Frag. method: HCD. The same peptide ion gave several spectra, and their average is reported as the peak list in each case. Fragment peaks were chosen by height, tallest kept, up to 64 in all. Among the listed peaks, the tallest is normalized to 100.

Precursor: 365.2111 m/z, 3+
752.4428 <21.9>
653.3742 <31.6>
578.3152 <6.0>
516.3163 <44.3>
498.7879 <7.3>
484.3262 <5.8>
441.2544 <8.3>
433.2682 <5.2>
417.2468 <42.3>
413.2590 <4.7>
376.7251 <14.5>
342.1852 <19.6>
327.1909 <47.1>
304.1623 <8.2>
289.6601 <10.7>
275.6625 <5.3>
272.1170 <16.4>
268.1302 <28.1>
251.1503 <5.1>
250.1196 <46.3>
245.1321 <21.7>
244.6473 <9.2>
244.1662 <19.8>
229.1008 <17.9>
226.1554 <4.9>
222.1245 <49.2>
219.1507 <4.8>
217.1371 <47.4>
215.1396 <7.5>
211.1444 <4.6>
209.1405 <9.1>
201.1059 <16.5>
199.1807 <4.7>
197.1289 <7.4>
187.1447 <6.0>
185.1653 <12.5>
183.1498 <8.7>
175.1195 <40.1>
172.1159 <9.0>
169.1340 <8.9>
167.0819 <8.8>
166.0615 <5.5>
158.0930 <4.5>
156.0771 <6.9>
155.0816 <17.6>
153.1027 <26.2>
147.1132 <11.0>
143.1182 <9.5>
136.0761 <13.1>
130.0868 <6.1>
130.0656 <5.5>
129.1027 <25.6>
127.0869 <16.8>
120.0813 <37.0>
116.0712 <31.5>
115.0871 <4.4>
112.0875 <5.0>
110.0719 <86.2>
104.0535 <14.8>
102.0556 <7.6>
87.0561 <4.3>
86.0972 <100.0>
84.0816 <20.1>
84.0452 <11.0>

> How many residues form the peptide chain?
It has 9 residues.

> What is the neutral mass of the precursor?
1092.611 Da = 3 × (m/z − 1.00728).

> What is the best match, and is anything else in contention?
PMIVHVLER (high)

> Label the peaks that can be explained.
84.0452 -> imm(E-H2O); 86.0972 -> imm(L/I); 102.0556 -> imm(E); 104.0535 -> imm(M); 110.0719 -> imm(H); 112.0875 -> imm(R-NH3); 158.0930 -> y1-NH3; 175.1195 -> y1; 201.1059 -> a2; 217.1371 -> internal MI-CO; 229.1008 -> b2; 245.1321 -> internal MI; 289.6601 -> b5++; 304.1623 -> y2; 327.1909 -> y5++; 342.1852 -> b3; 376.7251 -> y6++; 413.2590 -> a4; 417.2468 -> y3; 433.2682 -> y7++; 441.2544 -> b4; 498.7879 -> y8++; 516.3163 -> y4; 578.3152 -> b5; 653.3742 -> y5; 752.4428 -> y6